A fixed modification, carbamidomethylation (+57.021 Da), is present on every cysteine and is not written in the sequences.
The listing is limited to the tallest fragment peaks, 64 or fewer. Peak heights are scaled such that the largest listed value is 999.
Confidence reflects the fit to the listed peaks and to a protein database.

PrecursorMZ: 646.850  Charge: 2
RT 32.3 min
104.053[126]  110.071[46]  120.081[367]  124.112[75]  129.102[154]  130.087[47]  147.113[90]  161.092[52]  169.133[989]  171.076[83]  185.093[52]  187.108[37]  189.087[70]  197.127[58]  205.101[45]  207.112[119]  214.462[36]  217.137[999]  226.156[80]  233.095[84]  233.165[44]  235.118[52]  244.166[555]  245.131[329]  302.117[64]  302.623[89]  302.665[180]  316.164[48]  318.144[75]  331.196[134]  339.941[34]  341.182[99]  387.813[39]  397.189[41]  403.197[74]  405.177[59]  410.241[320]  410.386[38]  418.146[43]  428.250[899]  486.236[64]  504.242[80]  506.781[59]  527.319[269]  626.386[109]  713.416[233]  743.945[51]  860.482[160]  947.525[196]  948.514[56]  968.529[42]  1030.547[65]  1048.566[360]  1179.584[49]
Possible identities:
  IMTSFSVVPSPK 99%
PTMs: none | Matched intensity: 81% | Bonds covered: 10 of 11 | Protein: Tubulin beta-3 chain (TUB-3, Q9NFZ5) | Protein positions: 163-174
Fragment ions:
104.053[126][imm(M)]  110.071[46][?]  120.081[367][imm(F)]  124.112[75][?]  129.102[154][y1-H2O]  130.087[47][y1-NH3]  147.113[90][y1]  161.092[52][internal TS-CO]  169.133[989][internal VP-CO]  171.076[83][internal TS-H2O]  185.093[52][internal PS]  187.108[37][internal SV]  189.087[70][internal TS]  197.127[58][internal VP]  205.101[45][internal MT-CO]  207.112[119][?]  214.462[36][?]  217.137[999][a2]  226.156[80][y2-H2O]  233.095[84][internal MT]  233.165[44][?]  235.118[52][?]  244.166[555][y2]  245.131[329][b2]  302.117[64][?]  302.623[89][?]  302.665[180][?]  316.164[48][?]  318.144[75][?]  331.196[134][y3]  339.941[34][?]  341.182[99][?]  387.813[39][?]  397.189[41][?]  403.197[74][?]  405.177[59][?]  410.241[320][y4-H2O]  410.386[38][?]  418.146[43][?]  428.250[899][y4]  486.236[64][?]  504.242[80][?]  506.781[59][?]  527.319[269][y5]  626.386[109][y6]  713.416[233][y7]  743.945[51][?]  860.482[160][y8]  947.525[196][y9]  948.514[56][?]  968.529[42][?]  1030.547[65][y10-H2O]  1048.566[360][y10]  1179.584[49][?]

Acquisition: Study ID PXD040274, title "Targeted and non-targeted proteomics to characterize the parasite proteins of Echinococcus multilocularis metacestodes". Species sampled: Echinococcus multilocularis. The study characterises the proteome of in vitro grown Echinococcus multilocularis metacestodes, comparing vesicle tissue, vesicle fluid and conditioned culture medium, plus vesicle fluid from infected mice, and uses targeted proteomics to follow uptake of HA-tagged antigen B subunits. The sample: material: metacestode vesicle tissue; method: nanoLC C18, Q Exactive, data-dependent label-free. The digestion used trypsin. The technique used to fragment the peptides was HCD.